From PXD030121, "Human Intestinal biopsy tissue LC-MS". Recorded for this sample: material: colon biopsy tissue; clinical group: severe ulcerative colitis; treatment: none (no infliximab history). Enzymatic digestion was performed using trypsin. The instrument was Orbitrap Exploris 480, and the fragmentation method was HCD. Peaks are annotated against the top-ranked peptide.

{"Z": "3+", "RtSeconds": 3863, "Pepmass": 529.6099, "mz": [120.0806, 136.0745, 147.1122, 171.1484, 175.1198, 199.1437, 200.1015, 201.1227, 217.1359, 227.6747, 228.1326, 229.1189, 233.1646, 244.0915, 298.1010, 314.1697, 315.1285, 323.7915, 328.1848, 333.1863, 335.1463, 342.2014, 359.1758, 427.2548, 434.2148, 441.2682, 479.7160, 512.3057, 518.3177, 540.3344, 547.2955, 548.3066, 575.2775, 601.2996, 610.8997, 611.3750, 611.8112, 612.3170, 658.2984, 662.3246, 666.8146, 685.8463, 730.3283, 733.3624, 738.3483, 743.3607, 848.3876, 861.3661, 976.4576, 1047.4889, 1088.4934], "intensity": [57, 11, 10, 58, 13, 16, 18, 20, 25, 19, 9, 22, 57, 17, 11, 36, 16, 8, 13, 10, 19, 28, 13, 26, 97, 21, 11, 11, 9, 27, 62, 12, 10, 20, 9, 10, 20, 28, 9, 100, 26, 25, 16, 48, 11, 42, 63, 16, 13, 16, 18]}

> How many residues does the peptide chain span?
Peptide length = 14 residues.

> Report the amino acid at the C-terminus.
Arginine, R.

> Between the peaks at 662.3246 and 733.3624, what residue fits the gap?
gap=71.0378; residue=alanine (A); residue mass=71.0371

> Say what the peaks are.
y1 +R: 175.1198
y2 +C[Carbamidomethyl]: 335.1463
y3 +V: 434.2148
y4 +I: 547.2955
y5 +D: 662.3246
y6 +A: 733.3624
y7 +D: 848.3876
y8 +Q: 976.4576
y9 +A: 1047.4889
b2 +VV: 199.1437
b3 +D: 314.1697
b4 +L: 427.2548
b5 +L: 540.3344
b6 +A: 611.3750
y8-18(2+): 479.7160
y12-18(2+): 685.8463
a2: 171.1484
int(AQ): 200.1015
int(DL-28): 201.1227
int(DL): 229.1189
int(QD): 244.0915
int(AQD): 315.1285
int(VDL): 328.1848
int(DLL): 342.2014
int(VDLL): 441.2682

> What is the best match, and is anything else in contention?
VVDLLAQDADIVC[Carbamidomethyl]R
Chance of being right: 0.99
Alternatives: -

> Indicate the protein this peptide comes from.
Adenylosuccinate synthetase isozyme 2 (ADSS2, P30520), residues 46 to 59.